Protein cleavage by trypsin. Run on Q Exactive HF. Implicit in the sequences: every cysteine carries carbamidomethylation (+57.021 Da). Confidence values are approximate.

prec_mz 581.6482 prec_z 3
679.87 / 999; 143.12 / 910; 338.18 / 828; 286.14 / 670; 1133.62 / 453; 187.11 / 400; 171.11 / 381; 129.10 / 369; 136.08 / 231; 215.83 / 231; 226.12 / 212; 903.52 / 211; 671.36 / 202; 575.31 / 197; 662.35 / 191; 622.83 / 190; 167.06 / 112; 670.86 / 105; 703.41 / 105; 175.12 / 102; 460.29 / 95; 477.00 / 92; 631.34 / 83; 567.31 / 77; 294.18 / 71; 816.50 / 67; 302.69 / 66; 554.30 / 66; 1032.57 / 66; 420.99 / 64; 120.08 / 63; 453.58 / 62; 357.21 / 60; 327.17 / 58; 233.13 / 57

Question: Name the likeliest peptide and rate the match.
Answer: GIDVPQTESLKDTIAR
Posterior probability: 99%

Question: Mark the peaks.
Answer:
y(1)	175.12
y(4)	460.29
y(5)	575.31
y(6)	703.41
y(7)	816.50
y(8)	903.52
y(9)	1032.57
y(10)	1133.62
y(10)++	567.31
y(11)++	631.34
y(12)++	679.87
b(2)	171.11
b(3)	286.14
y(11)-NH3++	622.83
y(12)-H2O++	670.86
y(12)-NH3++	671.36
a(2)	143.12
internal PQ	226.12
internal PQT	327.17
internal LKD	357.21

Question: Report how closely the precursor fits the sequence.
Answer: Against the calculated m/z of 581.6476, the error is +1.0 ppm.

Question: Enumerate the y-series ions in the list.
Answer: y1, y4, y5, y6, y7, y8, y9, y10, y11 and y12.

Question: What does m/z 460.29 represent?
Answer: The ion at m/z 460.29 is y(4), corresponding to the last 4 residues (TIAR), charge 1+.